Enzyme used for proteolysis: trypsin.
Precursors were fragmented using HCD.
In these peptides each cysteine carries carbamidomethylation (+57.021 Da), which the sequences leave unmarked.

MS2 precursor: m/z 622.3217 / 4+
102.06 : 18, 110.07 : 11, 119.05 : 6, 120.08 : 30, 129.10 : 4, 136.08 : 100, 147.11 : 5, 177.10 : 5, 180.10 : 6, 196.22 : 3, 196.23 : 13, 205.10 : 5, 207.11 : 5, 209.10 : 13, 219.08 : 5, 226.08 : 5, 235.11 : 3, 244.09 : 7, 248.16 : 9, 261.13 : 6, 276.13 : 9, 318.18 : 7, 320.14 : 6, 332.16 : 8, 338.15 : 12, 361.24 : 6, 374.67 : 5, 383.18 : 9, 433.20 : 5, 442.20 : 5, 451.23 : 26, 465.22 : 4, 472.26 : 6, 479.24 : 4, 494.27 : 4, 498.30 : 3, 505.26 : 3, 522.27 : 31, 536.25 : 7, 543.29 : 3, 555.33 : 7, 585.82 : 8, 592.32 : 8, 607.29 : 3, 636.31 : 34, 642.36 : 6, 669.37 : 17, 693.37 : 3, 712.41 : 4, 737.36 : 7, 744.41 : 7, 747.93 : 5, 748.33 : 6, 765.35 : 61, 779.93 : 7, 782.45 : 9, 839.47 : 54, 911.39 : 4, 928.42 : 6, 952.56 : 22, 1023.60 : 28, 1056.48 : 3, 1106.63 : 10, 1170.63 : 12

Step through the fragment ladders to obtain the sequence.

The precursor appears at m/z 622.3217 with charge 4+; its neutral mass is 2485.258 Da.

y fragments, read from the C-terminus, starting with one water and one proton (19.018):
y1 147.11: +128.09 = K
y2 248.16: +101.05 = T
y3 361.24: +113.08 = L/I
y4 498.30: +137.06 = H
y5 555.33: +57.03 = G
y6 669.37: +114.04 = N
y7 782.45: +113.08 = L/I
y8 839.47: +57.02 = G
y9 952.56: +113.09 = L/I
y10 1023.60: +71.04 = A
y11 1170.63: +147.03 = M(+15.99)
From the final y ion to the whole peptide (MH+): 1315.63 = unidentified residues

b ions read from the N-terminal end; the starting point is a proton (1.007):
b2 209.10: +208.09 = tentatively A + H, order unknown
b3 338.15: +129.05 = E
b4 451.23: +113.08 = L/I
b5 522.27: +71.04 = A
b6 636.31: +114.04 = N
b7 765.35: +129.04 = E
b8 928.42: +163.07 = Y
b ion 1056.48: +128.06 = tentatively Q, or A + G, order unknown

Across the two ladders, b 1056.48 to the complement of y 1170.63: 260.16 = tentatively F + L/I, order unknown

These singly charged ions give only part of the sequence: [208.09 Da]ELANEY[128.06 Da][260.16 Da]M(ox)ALGLNGHLTK. Mass does not tell L from I, so L stands for either.

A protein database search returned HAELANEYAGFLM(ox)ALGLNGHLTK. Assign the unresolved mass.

Gap 208.09 -> HA (208.096)
Gap 128.06 -> AG (128.059)
Gap 260.16 -> FL (260.152)
Whole peptide: calculated 2485.242 Da, measured 2485.258.

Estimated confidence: 99%
Annotated peaks: imm(Y) (136.08), b7+ (765.35), y8+ (839.47), b6+ (636.31), b5+ (522.27), imm(F) (120.08), y10+ (1023.60), b4+ (451.23), y9+ (952.56), imm(E) (102.06), y6+ (669.37), b2+ (209.10), b3+ (338.15), y11+ (1170.63), imm(H) (110.07), y11-CH4SO+ (1106.63), int(AGF) (276.13), y2+ (248.16), b7++ (383.18), y7+ (782.45), int(LM(ox)A) (332.16), y11++ (585.82), y5+ (555.33), a7+ (737.36), y14++ (744.41), y15++ (779.93), int(GFL) (318.18), int(NE) (244.09), y12++ (642.36), b8+ (928.42), b7-NH3+ (748.33), y3+ (361.24), b3-H2O+ (320.14), int(LM(ox)) (261.13), int(GF-CO) (177.10), y15-CH4SO++ (747.93), y1+ (147.11), int(NE-H2O) (226.08), int(GF) (205.10), int(YA-CO) (207.11), b7-NH3++ (374.67), int(M(ox)A) (219.08), int(FLM(ox)A) (479.24), y1-H2O+ (129.10), a5+ (494.27), b8-NH3+ (911.39), int(GFLM(ox)) (465.22), y14-CH4SO++ (712.41), y4+ (498.30), int(YA) (235.11), b10+ (1056.48)